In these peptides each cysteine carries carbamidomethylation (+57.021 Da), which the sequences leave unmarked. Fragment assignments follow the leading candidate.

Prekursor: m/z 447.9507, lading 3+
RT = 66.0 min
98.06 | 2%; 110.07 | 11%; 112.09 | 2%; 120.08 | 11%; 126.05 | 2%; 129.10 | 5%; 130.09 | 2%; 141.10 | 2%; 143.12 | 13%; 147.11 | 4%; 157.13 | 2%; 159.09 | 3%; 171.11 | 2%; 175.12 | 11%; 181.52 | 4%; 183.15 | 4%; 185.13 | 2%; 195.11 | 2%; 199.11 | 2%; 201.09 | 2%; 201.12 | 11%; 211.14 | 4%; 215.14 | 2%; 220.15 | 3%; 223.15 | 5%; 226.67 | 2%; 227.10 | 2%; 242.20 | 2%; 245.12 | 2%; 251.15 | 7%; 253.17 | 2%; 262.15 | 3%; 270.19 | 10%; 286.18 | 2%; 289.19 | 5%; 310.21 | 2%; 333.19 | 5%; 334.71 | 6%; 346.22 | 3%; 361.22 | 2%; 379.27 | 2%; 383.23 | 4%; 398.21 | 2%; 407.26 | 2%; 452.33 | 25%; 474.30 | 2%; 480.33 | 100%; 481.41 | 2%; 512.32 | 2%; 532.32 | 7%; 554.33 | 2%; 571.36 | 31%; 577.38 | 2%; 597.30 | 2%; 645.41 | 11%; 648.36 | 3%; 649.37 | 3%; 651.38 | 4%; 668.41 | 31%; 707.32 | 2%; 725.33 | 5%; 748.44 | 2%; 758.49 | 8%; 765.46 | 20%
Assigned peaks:
| m/z | ion |
|---|---|
| 175.12 | y1+ |
| 262.15 | y2+ |
| 361.22 | y3+ |
| 474.30 | y4+ |
| 571.36 | y5+ |
| 286.18 | y5++ |
| 668.41 | y6+ |
| 334.71 | y6++ |
| 765.46 | y7+ |
| 383.23 | y7++ |
| 270.19 | b2+ |
| 480.33 | b4+ |
| 577.38 | b5+ |
| 289.19 | b5++ |
| 245.12 | y2-NH3+ |
| 554.33 | y5-NH3+ |
| 651.38 | y6-NH3+ |
| 748.44 | y7-NH3+ |
| 253.17 | b2-NH3+ |
| 242.20 | a2+ |
| 452.33 | a4+ |
| 183.15 | int. LP-CO |
| 195.11 | int. PP |
| 211.14 | int. LP |
| 407.26 | int. PPLV |
| 112.09 | imm. R-NH3 |
Top hit: RLPLPPPPLVSR
ID confidence: 99%
Modified residues: none
Theoretical neutral mass: 1340.8292 Da
Mass error: +0.8 ppm
Matched intensity: 64%
Bonds covered: 9 of 11
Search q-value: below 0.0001
Protein: C3H1-type domain-containing protein (TGME49_247450, A0A125YQ84)
Protein positions: 490-501

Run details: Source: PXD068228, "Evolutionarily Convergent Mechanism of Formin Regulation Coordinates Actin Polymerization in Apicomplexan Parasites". Origin (species): Toxoplasma gondii ME49. Sample details: strain: ME49; extract: in-gel tryptic digest. Protein cleavage by trypsin. Spectra from Orbitrap Eclipse.